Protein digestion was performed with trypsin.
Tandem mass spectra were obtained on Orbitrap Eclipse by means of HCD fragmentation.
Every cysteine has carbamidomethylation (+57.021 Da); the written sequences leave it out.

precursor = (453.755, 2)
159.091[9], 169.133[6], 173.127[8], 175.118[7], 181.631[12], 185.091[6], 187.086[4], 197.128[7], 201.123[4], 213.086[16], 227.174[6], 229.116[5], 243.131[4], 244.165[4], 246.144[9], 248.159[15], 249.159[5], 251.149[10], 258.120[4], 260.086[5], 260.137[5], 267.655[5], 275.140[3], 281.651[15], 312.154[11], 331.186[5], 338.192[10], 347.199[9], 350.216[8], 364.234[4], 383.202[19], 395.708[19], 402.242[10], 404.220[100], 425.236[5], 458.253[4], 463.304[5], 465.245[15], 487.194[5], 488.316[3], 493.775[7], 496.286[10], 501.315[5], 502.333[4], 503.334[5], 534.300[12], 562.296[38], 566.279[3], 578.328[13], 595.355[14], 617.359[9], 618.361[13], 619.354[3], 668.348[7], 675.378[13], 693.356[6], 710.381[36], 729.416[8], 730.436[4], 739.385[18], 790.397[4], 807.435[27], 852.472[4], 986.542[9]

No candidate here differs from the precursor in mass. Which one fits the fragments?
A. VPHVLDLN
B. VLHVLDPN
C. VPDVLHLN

C
The number of matched b and y ions is 6 for A, 3 for B and 10 for C.

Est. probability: 0.99
Identified fragments:
169.133 a2+
185.091 internal PD-CO
197.128 b2+
213.086 internal PD
229.116 y2-NH3+
246.144 y2+
251.149 internal LH
312.154 b3+
331.186 b6++
350.216 internal VLH
364.234 internal LHL
383.202 y3+
395.708 y7-NH3++
404.220 y7++
425.236 internal PDVL
463.304 internal VLHL
465.245 internal DVLH
496.286 y4+
562.296 internal PDVLH
578.328 y5-NH3+
595.355 y5+
675.378 internal PDVLHL
693.356 y6-NH3+
710.381 y6+
807.435 y7+